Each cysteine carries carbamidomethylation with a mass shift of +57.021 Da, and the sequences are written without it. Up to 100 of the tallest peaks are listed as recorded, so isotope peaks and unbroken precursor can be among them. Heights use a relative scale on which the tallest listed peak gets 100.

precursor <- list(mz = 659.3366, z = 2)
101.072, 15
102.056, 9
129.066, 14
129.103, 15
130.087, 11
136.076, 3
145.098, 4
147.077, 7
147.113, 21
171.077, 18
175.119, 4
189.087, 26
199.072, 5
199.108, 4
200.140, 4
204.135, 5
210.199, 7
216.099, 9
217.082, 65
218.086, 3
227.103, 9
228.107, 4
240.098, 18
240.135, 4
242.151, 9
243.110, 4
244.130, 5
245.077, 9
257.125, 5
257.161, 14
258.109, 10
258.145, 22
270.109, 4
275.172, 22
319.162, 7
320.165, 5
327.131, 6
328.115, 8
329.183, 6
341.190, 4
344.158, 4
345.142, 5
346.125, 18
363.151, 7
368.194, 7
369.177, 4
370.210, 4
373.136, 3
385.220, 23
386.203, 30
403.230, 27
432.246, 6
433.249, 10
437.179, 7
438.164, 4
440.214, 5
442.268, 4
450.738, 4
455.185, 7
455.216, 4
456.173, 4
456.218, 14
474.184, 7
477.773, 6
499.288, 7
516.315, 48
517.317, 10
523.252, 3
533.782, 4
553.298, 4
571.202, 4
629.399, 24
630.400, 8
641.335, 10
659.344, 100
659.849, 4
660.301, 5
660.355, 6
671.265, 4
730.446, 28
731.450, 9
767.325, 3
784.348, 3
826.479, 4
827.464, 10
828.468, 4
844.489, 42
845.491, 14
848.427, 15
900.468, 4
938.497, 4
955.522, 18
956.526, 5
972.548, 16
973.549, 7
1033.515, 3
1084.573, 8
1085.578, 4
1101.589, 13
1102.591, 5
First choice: TDEQNTLLQQK [99%]
PTMs: none | Chemical formula: C54H92N16O22 | Calculated monoisotopic mass: 1316.6572 Da | Error: +1.1 ppm | Matched intensity: 67% | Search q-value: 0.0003 | Precursor neutral mass: 1316.659 Da | Specificity: one end was not made by the enzyme | Residues whose order the peaks leave open: T1-D2
Identified fragments:
m/z 101.072: imm Q
m/z 102.056: imm E
m/z 129.103: y1-H2O
m/z 130.087: y1-NH3
m/z 147.113: y1
m/z 189.087: a2
m/z 199.072: b2-H2O
m/z 216.099: internal NT
m/z 217.082: b2
m/z 218.086: b2 13C
m/z 240.098: internal EQ-H2O
m/z 242.151: internal LQ
m/z 243.110: internal QN
m/z 245.077: internal DE
m/z 257.125: internal QQ
m/z 257.161: y2-H2O
m/z 258.109: internal EQ
m/z 258.145: y2-NH3
m/z 275.172: y2
m/z 328.115: b3-H2O
m/z 329.183: internal NTL
m/z 344.158: internal QNT
m/z 346.125: b3
m/z 370.210: internal LQQ
m/z 373.136: internal DEQ
m/z 385.220: y3-H2O
m/z 386.203: y3-NH3
m/z 403.230: y3
m/z 442.268: internal NTLL
m/z 456.173: b4-H2O
m/z 474.184: b4
m/z 477.773: y8-H2O++
m/z 499.288: y4-NH3
m/z 516.315: y4
m/z 517.317: y4 13C
m/z 571.202: b5-NH3
m/z 629.399: y5
m/z 630.400: y5 13C
m/z 671.265: b6-H2O
m/z 730.446: y6
m/z 731.450: y6 13C
m/z 784.348: b7-H2O
m/z 826.479: y7-H2O
m/z 827.464: y7-NH3
m/z 828.468: y7-NH3 13C
m/z 844.489: y7
m/z 845.491: y7 13C
m/z 955.522: y8-NH3
m/z 956.526: y8-NH3 13C
m/z 972.548: y8
m/z 973.549: y8 13C
m/z 1084.573: y9-NH3
m/z 1085.578: y9-NH3 13C
m/z 1101.589: y9
m/z 1102.591: y9 13C

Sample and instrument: The analysed material came from Actinia fragacea. Experimental condition: extract: SDT buffer protein extract, trypsin digest. Protein digestion was performed with trypsin. Fragmentation by HCD; spectra measured on Q Exactive HF.